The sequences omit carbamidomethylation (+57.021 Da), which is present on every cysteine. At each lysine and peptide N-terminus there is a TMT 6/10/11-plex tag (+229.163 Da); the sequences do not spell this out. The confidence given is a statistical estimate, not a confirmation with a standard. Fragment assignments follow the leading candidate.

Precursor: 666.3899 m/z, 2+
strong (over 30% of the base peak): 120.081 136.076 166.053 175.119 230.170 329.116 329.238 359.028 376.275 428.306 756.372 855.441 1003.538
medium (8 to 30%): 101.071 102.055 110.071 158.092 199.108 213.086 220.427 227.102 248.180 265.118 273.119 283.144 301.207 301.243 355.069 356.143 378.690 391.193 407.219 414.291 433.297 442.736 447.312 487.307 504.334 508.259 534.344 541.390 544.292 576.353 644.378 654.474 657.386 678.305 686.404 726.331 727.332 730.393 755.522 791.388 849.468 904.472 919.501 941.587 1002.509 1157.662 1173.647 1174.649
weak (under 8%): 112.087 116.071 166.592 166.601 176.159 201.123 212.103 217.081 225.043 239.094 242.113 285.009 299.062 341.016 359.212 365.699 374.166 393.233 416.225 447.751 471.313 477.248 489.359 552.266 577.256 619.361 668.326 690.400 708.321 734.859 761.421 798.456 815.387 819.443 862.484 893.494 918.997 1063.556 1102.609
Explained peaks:
  175.119 y1 +R
  391.193 y3 +TD
  577.256 y5 +GE
  678.305 y6 +T
  791.388 y7 +L
  904.472 y8 +I
  1003.538 y9 +V
  329.238 b1 +V
  428.306 b2 +V
  541.390 b3 +I
  654.474 b4 +L
  755.522 b5 +T
  941.587 b7 +GE
  1157.662 b9 +TD
  158.092 y1-NH3
  273.119 y2-NH3
  374.166 y3-NH3
  301.243 a1
  657.386 prec-H2O^2
  102.055 imm. E
  112.087 imm. R-NH3
  230.170 tag ion
Candidates:
1. VVILTGETDR (0.99)
Modifications: only the fixed ones
Elemental formula: C55[13C]4H103N14[15N]O19
Precursor error: -0.5 ppm
Explained intensity: 32%
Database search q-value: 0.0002
Organism: Oceanidesulfovibrio marinus
Measured neutral mass: 1330.765 Da
Stretches of unproven order: G6-E7, T8-D9

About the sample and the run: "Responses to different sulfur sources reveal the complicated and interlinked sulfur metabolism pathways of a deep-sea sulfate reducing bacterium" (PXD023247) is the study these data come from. Sample source (organism): Oceanidesulfovibrio marinus. Conditions of this sample: run type: fraction series; strain: CS1; material: cells. Cleavage enzyme: trypsin. Mass spectrometer: Q Exactive Plus. Fragmentation method: HCD.